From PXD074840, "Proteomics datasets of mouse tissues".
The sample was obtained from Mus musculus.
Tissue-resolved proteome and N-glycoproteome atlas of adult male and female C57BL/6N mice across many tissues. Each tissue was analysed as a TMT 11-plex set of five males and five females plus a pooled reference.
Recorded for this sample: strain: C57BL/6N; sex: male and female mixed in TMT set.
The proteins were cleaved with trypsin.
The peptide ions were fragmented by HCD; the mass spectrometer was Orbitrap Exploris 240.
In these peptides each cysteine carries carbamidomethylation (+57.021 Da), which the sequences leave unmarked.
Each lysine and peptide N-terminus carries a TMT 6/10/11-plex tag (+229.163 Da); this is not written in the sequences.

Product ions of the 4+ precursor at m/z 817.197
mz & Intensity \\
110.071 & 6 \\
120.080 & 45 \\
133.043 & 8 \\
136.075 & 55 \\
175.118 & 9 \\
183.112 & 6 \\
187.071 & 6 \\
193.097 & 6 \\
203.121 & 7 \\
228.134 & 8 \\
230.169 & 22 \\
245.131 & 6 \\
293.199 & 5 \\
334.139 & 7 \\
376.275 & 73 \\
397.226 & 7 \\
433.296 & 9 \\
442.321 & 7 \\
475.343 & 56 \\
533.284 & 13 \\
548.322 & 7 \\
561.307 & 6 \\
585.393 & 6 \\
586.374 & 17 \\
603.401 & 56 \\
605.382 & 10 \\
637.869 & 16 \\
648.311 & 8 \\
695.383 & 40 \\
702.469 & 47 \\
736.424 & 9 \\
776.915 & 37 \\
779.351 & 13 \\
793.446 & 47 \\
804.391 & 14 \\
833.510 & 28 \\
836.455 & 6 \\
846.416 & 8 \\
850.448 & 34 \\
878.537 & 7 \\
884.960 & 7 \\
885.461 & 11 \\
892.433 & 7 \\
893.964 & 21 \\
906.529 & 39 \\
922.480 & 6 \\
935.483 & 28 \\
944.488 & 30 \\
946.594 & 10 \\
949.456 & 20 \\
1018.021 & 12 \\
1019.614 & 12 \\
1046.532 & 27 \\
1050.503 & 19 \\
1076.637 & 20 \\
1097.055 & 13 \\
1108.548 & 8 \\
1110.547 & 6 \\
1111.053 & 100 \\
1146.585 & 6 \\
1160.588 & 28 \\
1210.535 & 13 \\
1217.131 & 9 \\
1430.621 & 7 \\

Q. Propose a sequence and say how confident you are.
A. TTEQDLKDYFSTFGEVLMVQVK [99%]

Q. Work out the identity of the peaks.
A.
ion	m/z
b15^2+	1111.05
y1	376.28
y3	603.40
y2	475.34
imm Y	136.08
y4	702.47
imm F	120.08
b8^2+	695.38
b9^2+	776.92
b10^2+	850.45
b12^2+	944.49
b16^2+	1160.59
b12-H2O^2+	935.48
y5	833.51
b14^2+	1046.53
cleaved tag	230.17
b11^2+	893.96
y3-NH3	586.37
b7^2+	637.87
b5	804.39
b13^2+	1018.02
b11-H2O^2+ iso1	885.46
y6	946.59
b17^2+	1217.13
int VQ	228.13
b11-H2O^2+	884.96
int FGE	334.14
int GE	187.07
b3	561.31
y3-H2O	585.39
int LM	245.13
Likely interfering peptide: LVYMGLLGYCTGLMDNMLR (3+), giving y1 175.12, b2 442.32, y4 533.28, b3 605.38, y5 648.31, b4 736.42, y6 779.35, b5 793.45, y7 892.43, b6 906.53, y8 949.46, b7 1019.61, y9 1050.50, b8 1076.64, y10 1210.54, y12 1430.62